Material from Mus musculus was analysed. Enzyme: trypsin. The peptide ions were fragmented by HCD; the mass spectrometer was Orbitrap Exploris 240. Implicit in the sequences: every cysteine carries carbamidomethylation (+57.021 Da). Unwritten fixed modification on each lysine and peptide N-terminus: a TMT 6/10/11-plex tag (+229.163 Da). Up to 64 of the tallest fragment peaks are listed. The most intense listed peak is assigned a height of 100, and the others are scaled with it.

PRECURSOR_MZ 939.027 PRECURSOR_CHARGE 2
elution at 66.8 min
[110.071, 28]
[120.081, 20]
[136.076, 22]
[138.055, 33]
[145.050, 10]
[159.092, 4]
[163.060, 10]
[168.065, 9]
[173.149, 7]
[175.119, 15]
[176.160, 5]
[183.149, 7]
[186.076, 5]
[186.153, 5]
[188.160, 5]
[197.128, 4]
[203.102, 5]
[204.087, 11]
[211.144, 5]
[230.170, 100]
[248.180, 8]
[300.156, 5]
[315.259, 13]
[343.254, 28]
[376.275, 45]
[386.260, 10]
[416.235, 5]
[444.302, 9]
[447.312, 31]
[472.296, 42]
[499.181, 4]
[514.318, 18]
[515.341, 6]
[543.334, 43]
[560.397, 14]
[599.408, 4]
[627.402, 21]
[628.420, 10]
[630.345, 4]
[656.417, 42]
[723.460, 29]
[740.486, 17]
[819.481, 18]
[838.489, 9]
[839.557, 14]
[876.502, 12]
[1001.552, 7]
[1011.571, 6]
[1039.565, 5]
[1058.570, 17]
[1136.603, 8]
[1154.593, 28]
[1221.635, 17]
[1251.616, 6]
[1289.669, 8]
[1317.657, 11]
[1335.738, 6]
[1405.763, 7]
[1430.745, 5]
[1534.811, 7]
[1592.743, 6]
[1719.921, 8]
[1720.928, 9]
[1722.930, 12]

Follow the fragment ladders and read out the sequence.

With a charge of 2+, the precursor at m/z 939.027 amounts to 1876.039 Da as a neutral molecule.

y series (read from the C-terminus; start 19.018, water plus a proton):
y1 376.275: +357.257 = K(+229.16)
y2 447.312: +71.037 = A
y3 560.397: +113.085 = L/I
y4 723.460: +163.063 = Y
y5 838.489: +115.029 = D
y6 1001.552: +163.063 = Y
y7 1058.570: +57.018 = G
y8 1221.635: +163.065 = Y
y10 1405.763: +184.128 = maybe A + L/I; order not shown
y11 1534.811: +129.048 = E
Beyond the last y ion, up to the whole peptide (MH+): 342.24 = L/I with the terminal +229.16

b series read N-terminus first; origin at a proton (1.007):
b1 343.254: +342.247 = L/I with the terminal +229.16
b2 472.296: +129.042 = E
b3 543.334: +71.038 = A
b4 656.417: +113.083 = L/I
b5 819.481: +163.064 = Y
b6 876.502: +57.021 = G
b7 1039.565: +163.063 = Y
b8 1154.593: +115.028 = D
b9 1317.657: +163.064 = Y
b10 1430.745: +113.088 = L/I
Going from the last b ion to the whole peptide (MH+ minus water): 428.29 = maybe A + K(+229.16); order not shown

The sequence assigned to this spectrum is LEALYGYDYLAK, and its computed mass is 1876.039 Da. The mass differences alone cannot distinguish L from I.

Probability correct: 99%
What each peak is: 376.275: y1 | 447.312: y2 | 560.397: y3 | 723.460: y4 | 838.489: y5 | 1001.552: y6 | 1058.570: y7 | 1221.635: y8 | 1405.763: y10 | 1534.811: y11 | 343.254: b1 | 472.296: b2 | 543.334: b3 | 656.417: b4 | 819.481: b5 | 876.502: b6 | 1039.565: b7 | 1154.593: b8 | 1317.657: b9 | 1430.745: b10 | 315.259: a1 | 444.302: a2 | 515.341: a3 | 628.420: a4 | 1011.571: a7 | 1289.669: a9 | 499.181: YGYD internal | 136.076: Y immonium | 230.170: intact tag